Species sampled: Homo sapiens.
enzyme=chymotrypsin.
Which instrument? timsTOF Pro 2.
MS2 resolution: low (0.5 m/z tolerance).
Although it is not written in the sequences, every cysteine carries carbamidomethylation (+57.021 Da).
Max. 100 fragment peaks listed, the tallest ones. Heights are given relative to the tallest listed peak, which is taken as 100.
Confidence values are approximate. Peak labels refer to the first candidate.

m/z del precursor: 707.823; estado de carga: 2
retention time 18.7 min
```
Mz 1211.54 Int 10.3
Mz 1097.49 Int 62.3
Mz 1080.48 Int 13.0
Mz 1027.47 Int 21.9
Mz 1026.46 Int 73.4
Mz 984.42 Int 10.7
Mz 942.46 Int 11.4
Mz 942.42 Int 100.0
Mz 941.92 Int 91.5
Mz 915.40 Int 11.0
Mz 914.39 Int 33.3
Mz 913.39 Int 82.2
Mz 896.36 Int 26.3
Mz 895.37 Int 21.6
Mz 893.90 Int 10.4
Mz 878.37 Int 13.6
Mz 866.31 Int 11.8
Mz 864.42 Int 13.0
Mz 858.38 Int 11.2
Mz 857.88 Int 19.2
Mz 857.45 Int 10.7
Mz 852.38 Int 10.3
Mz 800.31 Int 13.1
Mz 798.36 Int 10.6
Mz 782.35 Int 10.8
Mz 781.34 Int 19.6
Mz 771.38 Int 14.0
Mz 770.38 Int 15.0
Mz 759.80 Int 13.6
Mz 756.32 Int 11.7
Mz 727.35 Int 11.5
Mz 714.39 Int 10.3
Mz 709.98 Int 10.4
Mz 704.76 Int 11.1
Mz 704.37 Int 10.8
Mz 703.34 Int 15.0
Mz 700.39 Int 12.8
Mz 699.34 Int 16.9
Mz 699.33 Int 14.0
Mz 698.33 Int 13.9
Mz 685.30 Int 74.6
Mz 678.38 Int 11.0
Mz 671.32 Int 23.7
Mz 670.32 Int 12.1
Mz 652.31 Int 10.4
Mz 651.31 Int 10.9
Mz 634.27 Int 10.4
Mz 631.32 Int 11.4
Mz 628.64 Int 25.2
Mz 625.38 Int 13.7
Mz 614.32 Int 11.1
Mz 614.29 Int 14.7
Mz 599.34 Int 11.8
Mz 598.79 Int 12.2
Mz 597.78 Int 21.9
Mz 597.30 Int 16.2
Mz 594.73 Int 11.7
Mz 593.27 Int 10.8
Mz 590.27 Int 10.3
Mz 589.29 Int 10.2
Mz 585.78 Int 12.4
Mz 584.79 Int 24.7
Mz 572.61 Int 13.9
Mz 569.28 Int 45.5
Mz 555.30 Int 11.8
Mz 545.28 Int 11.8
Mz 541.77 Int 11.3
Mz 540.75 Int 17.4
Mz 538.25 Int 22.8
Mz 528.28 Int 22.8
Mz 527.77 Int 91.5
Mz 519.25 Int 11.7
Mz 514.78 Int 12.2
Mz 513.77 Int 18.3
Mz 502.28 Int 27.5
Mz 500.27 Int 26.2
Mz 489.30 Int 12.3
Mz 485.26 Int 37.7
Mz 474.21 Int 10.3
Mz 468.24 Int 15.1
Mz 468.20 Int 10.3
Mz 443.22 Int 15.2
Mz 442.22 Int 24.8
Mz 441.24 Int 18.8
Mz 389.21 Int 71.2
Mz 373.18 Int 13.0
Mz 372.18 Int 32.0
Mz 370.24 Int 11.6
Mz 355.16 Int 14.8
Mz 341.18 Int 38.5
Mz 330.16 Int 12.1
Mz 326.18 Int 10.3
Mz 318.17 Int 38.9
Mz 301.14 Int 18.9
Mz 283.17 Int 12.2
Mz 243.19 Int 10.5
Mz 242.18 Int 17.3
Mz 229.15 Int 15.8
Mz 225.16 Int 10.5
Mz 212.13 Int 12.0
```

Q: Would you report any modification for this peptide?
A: The answer is no.

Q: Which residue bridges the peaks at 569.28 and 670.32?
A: Between the peaks lies a gap of 101.04, matching threonine (T), for which the residue mass is 101.05.

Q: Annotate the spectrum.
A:
* 318.17 = y3
* 389.21 = y4
* 502.28 = y5
* 631.32 = y6
* 229.15 = b2
* 326.18 = b3
* 569.28 = b5
* 670.32 = b6
* 913.39 = b8
* 1026.46 = b9
* 1097.49 = b10
* 1211.54 = b11
* 301.14 = y3-NH3
* 372.18 = y4-NH3
* 485.26 = y5-NH3
* 614.29 = y6-NH3
* 727.35 = y7-H2O
* 895.37 = b8-H2O
* 896.36 = b8-NH3
* 1080.48 = b10-NH3
* 914.39 = b8 13C
* 1027.47 = b9 13C

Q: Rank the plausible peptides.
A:
1. LDPNETNEIANAN (0.99)

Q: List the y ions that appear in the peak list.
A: y3, y4, y5 and y6.

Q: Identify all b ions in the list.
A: b2, b3, b5, b6, b8, b9, b10 and b11.

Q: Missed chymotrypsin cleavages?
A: 1 missed, following L1.